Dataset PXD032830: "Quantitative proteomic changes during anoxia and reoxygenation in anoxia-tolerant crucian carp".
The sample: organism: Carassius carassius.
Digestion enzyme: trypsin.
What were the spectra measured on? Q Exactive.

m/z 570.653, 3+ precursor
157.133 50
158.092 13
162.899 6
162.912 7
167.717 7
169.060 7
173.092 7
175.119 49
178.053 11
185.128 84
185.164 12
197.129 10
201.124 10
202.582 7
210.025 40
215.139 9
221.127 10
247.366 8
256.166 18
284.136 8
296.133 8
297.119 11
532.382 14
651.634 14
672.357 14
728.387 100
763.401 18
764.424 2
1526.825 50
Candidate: LAALTAGDRIPWAQAR, probability 90%
PTMs: none; Backbone bonds with an ion: 4 of 15; Order taken from the database: L1-A2, L4-I10, P11-A15
Fragment annotation: 175.119 y1 +R, 728.387 y6, 763.401 y14++, 185.128 b2 +LA, 256.166 b3 +A, 158.092 y1-NH3, 157.133 a2, 173.092 internal TA, 197.129 internal LT-H2O, 215.139 internal LT, 284.136 internal PW